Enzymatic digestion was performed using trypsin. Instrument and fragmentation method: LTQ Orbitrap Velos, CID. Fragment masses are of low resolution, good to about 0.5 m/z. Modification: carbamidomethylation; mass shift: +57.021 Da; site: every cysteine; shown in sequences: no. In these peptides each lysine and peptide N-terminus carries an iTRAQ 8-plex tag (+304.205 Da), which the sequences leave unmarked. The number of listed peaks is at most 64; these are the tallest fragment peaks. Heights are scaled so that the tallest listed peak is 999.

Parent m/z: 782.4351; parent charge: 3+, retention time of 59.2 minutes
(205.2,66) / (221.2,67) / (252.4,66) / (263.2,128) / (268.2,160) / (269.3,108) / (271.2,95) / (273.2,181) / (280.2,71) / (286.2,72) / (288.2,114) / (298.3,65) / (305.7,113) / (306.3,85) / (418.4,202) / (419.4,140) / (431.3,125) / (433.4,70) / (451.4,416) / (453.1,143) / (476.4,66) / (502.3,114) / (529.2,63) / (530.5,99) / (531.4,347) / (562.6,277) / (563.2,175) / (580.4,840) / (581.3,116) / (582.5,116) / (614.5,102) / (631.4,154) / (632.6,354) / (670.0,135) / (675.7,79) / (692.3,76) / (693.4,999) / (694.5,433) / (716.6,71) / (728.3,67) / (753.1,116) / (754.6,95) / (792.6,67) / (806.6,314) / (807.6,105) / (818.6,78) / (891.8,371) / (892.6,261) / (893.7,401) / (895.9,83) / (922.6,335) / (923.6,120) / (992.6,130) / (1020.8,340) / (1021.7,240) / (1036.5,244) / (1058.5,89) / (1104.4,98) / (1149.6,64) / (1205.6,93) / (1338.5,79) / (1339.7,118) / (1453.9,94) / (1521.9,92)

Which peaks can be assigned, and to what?
b1 = 418.4, y1-18 = 433.4, y1 = 451.4, b7-18^2 = 530.5, b2 = 531.4, y2-18 = 562.6, y2 = 580.4, y2+i = 581.3, b3-18 = 614.5, b3 = 632.6, y3 = 693.4, y3+i = 694.5, y10^2 = 728.3, b4 = 792.6, y4 = 806.6, y4+i = 807.6, b5 = 891.8, b5+i = 892.6, y5 = 893.7, a6 = 992.6, b6 = 1020.8, b6+i = 1021.7, b9 = 1339.7, b11-18 = 1521.9

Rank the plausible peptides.
LLTCVEGM(+15.99)DLSLLEK, 0.99

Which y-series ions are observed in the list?
y1, y2, y3, y4, y5 and y10.

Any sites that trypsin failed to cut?
Missed sites: 0.